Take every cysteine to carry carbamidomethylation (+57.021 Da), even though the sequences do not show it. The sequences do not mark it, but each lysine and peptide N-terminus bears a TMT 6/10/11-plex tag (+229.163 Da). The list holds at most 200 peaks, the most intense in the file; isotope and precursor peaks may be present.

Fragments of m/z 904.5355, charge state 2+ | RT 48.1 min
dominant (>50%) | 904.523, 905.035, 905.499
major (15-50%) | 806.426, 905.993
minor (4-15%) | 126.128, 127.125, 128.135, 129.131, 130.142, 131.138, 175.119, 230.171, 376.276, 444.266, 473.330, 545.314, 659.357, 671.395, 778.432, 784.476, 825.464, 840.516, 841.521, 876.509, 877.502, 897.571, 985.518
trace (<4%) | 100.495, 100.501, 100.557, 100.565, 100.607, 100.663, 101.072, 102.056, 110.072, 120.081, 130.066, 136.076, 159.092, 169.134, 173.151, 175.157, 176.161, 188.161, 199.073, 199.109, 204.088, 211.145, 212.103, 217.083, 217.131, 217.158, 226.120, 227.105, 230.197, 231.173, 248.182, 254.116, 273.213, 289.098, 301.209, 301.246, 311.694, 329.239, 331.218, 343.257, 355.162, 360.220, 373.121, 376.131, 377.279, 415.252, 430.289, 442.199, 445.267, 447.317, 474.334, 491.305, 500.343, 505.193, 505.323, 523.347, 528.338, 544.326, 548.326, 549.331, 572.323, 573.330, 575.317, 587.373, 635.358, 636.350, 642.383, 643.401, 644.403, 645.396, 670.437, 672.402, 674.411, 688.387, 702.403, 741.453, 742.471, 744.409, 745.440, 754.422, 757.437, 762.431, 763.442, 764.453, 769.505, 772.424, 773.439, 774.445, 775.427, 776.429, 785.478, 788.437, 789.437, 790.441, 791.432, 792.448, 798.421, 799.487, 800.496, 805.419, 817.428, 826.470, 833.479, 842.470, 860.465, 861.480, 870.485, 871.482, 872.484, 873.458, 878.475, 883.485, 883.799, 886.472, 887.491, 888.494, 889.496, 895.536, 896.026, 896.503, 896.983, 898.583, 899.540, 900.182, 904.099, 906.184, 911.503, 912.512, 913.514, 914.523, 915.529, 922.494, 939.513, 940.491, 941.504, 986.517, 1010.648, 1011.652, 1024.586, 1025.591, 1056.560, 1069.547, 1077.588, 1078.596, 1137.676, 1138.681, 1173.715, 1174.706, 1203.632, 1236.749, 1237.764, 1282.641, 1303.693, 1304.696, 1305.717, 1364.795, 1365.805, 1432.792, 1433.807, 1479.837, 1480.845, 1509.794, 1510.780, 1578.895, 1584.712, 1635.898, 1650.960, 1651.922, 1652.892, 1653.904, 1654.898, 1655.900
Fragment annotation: 101.072 is Q immonium, 126.128 is reporter ion, 127.125 is reporter ion, 128.135 is reporter ion, 129.131 is reporter ion, 130.142 is reporter ion, 131.138 is reporter ion, 136.076 is Y immonium, 230.171 is intact tag, 231.173 is intact tag iso1, 301.246 is a1, 329.239 is b1, 376.276 is y1, 377.279 is y1 iso1, 444.266 is b2, 445.267 is b2 iso1, 491.305 is y2, 544.326 is a3, 548.326 is y3, 549.331 is y3 iso1, 572.323 is b3, 573.330 is b3 iso1, 635.358 is y4, 643.401 is a4, 644.403 is a4 iso1, 671.395 is b4, 672.402 is b4 iso1, 784.476 is b5, 785.478 is b5 iso1, 798.421 is y5, 895.536 is p-H2O^2+, 896.026 is p-NH3^2+, 897.571 is b6, 911.503 is y6, 912.512 is y6 iso1, 913.514 is y6 iso2, 1010.648 is b7, 1011.652 is b7 iso1, 1024.586 is y7, 1025.591 is y7 iso1, 1137.676 is y8, 1138.681 is y8 iso1, 1173.715 is b8, 1236.749 is y9, 1364.795 is y10, 1365.805 is y10 iso1, 1432.792 is b11, 1433.807 is b11 iso1, 1479.837 is y11, 1480.845 is y11 iso1
Likeliest peptide: VDQVIILYSGDK
Conf.: 99%
Other possibilities: none
Calculated mass: 1807.0497 Da | Precursor mass error: +3.7 ppm | Intensity explained: 26% | Bond coverage: 11 of 11 | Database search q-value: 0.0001 | Protein's organism: Rattus norvegicus | Precursor neutral mass: 1807.056 Da

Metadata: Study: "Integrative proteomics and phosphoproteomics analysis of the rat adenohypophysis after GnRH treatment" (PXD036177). This sample is of Rattus norvegicus origin. Proteins were subjected to digestion with trypsin. Spectra from Q Exactive HF, fragmentation method HCD.